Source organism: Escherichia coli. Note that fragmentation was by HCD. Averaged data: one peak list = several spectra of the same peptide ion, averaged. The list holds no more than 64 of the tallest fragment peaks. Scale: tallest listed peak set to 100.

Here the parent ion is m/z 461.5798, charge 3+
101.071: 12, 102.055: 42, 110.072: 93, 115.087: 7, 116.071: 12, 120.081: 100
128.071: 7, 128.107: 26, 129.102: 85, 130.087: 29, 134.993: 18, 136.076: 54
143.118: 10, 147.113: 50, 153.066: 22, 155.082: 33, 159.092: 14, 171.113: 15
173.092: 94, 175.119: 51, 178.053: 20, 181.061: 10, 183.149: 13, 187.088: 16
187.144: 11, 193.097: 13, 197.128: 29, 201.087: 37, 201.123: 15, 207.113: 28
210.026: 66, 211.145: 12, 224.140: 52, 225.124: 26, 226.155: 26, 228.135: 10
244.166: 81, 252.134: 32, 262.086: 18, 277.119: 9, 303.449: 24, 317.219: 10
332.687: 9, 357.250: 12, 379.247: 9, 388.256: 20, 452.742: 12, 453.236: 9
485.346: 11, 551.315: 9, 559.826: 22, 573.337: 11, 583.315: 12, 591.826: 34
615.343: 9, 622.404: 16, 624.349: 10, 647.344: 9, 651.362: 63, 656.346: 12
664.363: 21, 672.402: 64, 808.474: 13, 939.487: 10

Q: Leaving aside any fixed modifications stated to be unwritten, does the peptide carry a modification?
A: Yes. Modification(s): oxidation on M4.

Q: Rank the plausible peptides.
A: AENM(ox)LWHKLPK
Match confidence: firm, 99%

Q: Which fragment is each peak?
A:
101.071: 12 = unknown, 102.055: 42 = imm E, 110.072: 93 = imm H, 115.087: 7 = unknown, 116.071: 12 = unknown, 120.081: 100 = unknown
128.071: 7 = unknown, 128.107: 26 = unknown, 129.102: 85 = y1-H2O, 130.087: 29 = y1-NH3, 134.993: 18 = unknown, 136.076: 54 = unknown
143.118: 10 = unknown, 147.113: 50 = y1, 153.066: 22 = unknown, 155.082: 33 = unknown, 159.092: 14 = imm W, 171.113: 15 = unknown
173.092: 94 = a2, 175.119: 51 = unknown, 178.053: 20 = unknown, 181.061: 10 = unknown, 183.149: 13 = unknown, 187.088: 16 = unknown
187.144: 11 = unknown, 193.097: 13 = unknown, 197.128: 29 = unknown, 201.087: 37 = b2, 201.123: 15 = unknown, 207.113: 28 = unknown
210.026: 66 = unknown, 211.145: 12 = unknown, 224.140: 52 = unknown, 225.124: 26 = unknown, 226.155: 26 = y2-H2O, 228.135: 10 = unknown
244.166: 81 = y2, 252.134: 32 = unknown, 262.086: 18 = unknown, 277.119: 9 = unknown, 303.449: 24 = unknown, 317.219: 10 = unknown
332.687: 9 = unknown, 357.250: 12 = y3, 379.247: 9 = HKL internal, 388.256: 20 = unknown, 452.742: 12 = unknown, 453.236: 9 = unknown
485.346: 11 = y4, 551.315: 9 = unknown, 559.826: 22 = y9-CH4SO²⁺, 573.337: 11 = unknown, 583.315: 12 = y9-NH3²⁺, 591.826: 34 = y9²⁺
615.343: 9 = unknown, 622.404: 16 = y5, 624.349: 10 = y10-CH4SO²⁺, 647.344: 9 = y10-H2O²⁺, 651.362: 63 = unknown, 656.346: 12 = y10²⁺
664.363: 21 = unknown, 672.402: 64 = unknown, 808.474: 13 = unknown, 939.487: 10 = unknown

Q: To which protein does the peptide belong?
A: Bifunctional aldehyde-alcohol dehydrogenase AdhE (adhE, P0A9Q7), residues 448 to 458.

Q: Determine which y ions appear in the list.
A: y1, y2, y3, y4, y5, y9 and y10.